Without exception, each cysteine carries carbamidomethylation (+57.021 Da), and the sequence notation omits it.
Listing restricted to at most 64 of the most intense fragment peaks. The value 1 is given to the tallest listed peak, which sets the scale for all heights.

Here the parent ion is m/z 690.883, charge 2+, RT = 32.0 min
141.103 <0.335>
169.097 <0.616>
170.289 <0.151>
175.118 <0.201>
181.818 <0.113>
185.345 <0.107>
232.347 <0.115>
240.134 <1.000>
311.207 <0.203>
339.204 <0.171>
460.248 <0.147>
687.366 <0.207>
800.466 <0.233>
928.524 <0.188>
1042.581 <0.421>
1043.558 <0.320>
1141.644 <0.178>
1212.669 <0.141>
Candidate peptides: {"PAAVNQLQVVGER": "90%"}
Modified residues: none | Monoisotopic mass: 1379.7521 Da | Intensity explained: 83% | Bonds covered: 8 of 12 | Measured neutral mass: 1379.751 Da | Order taken from the database: P1-A2, Q8-V9, V10-E12
Peaks accounted for: [(175.12, "y1+"), (460.25, "y4+"), (687.37, "y6+"), (800.47, "y7+"), (928.52, "y8+"), (1042.58, "y9+"), (1141.64, "y10+"), (1212.67, "y11+"), (169.10, "b2+"), (240.13, "b3+"), (339.20, "b4+"), (141.10, "a2+"), (311.21, "a4+")]

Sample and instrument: Taxonomy: Mycobacterium tuberculosis. Experimental condition: material: cells; medium: Middlebrook 7H9 with OADC; extract: whole-cell lysate, in-gel trypsin digest. Enzyme used for proteolysis: trypsin. Data acquired on Q Exactive.